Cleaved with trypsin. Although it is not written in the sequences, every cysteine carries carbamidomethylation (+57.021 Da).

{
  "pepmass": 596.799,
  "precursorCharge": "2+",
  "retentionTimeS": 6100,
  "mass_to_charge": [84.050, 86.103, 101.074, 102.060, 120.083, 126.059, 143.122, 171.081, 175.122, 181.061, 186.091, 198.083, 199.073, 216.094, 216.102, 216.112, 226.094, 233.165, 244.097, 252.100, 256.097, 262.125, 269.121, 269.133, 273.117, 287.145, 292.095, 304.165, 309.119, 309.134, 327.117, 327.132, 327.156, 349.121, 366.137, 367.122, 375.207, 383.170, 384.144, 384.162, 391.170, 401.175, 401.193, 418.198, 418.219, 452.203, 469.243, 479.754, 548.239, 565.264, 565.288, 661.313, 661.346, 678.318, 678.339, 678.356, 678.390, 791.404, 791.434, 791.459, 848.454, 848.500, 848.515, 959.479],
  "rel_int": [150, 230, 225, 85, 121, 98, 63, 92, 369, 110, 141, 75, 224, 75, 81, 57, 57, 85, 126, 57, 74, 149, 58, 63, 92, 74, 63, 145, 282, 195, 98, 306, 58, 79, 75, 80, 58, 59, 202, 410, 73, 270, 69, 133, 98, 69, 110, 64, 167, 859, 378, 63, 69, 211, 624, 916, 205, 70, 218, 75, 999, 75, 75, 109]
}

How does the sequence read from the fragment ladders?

Precursor: m/z 596.799; charge: 2+; neutral mass: 1191.583 Da.

We read the y series from the C-terminus, starting from water plus a proton (19.018):
y1 175.122: +156.104 = R
y2 304.165: +129.043 = E
y3 418.198: +114.033 = N
y4 565.264: +147.066 = F
y5 678.356: +113.092 = L/I
y6 791.434: +113.078 = L/I
y7 848.454: +57.020 = G
MH+ exceeds the last y ion by 344.14, corresponding to unidentified residues

That gives (344.14 Da)GLLFNER; these steps do not settle the rest. L = Leu or Ile.

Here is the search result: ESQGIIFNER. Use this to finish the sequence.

344.14 = ESQ (calculated 344.133)
Whole peptide: calculated 1191.588 Da, measured 1191.583.

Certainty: firm, 99%
Fragment annotation:
mz,ion
120.083,imm F
175.122,y_1
199.073,b_2-H2O
216.094,internal SQ
273.117,internal SQG
304.165,y_2
327.132,b_3-H2O
384.144,b_4-H2O
401.175,y_3-NH3
418.198,y_3
479.754,y_8-H2O++
548.239,y_4-NH3
565.264,y_4
661.313,y_5-NH3
678.356,y_5
791.434,y_6
848.454,y_7
959.479,y_8-NH3